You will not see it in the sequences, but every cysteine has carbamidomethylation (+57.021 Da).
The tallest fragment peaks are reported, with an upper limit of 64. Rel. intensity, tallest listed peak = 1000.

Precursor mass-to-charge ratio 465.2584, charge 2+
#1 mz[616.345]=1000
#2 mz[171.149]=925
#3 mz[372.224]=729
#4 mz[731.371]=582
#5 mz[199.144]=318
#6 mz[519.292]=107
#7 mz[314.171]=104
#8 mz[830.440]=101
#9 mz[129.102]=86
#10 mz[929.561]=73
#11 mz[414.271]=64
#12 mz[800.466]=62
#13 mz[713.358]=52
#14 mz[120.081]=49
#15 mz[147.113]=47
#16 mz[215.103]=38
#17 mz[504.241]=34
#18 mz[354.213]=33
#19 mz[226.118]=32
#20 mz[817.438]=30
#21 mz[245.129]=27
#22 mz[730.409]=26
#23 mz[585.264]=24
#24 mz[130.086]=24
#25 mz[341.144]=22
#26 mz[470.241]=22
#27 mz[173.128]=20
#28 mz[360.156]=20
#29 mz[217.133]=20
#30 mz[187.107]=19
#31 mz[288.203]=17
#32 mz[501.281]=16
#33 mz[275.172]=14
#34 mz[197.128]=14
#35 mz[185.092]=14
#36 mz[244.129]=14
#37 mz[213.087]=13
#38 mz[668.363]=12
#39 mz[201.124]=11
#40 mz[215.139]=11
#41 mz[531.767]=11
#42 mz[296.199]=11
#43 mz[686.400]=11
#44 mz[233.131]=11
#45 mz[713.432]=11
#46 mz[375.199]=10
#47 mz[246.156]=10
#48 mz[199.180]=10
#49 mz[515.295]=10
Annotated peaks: 147.113 [y1]; 275.172 [y3]; 372.224 [y4]; 519.292 [y5]; 616.345 [y6]; 731.371 [y7]; 830.440 [y8]; 199.144 [b2]; 314.171 [b3]; 129.102 [y1-H2O]; 130.086 [y1-NH3]; 201.124 [y2-NH3]; 354.213 [y4-H2O]; 713.358 [y7-H2O]; 171.149 [a2]; 185.092 [DP-CO internal]; 187.107 [VD-CO internal]; 213.087 [DP internal]; 215.103 [VD internal]; 217.133 [PF-CO internal]; 226.118 [PGA internal]; 245.129 [PF internal]; 360.156 [DPF internal]; 470.241 [PFPGA internal]; 120.081 [imm. F]
Match: VVDPFPGAK
Confidence: 0.99
Lower-ranked matches: none
Chemical formula: C44H68N10O12
Theoretical neutral mass: 928.5018 Da
Error: +0.5 ppm
Share of listed intensity explained: 89%
Backbone bonds with an ion: 7 of 8
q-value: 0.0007
Order taken from the database: G7-A8

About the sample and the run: Taxon: Nicotiana benthamiana. Proteolysis: trypsin. Peaks come from MaxQuant's processed lists, in which most multiply charged fragments are given as 1+.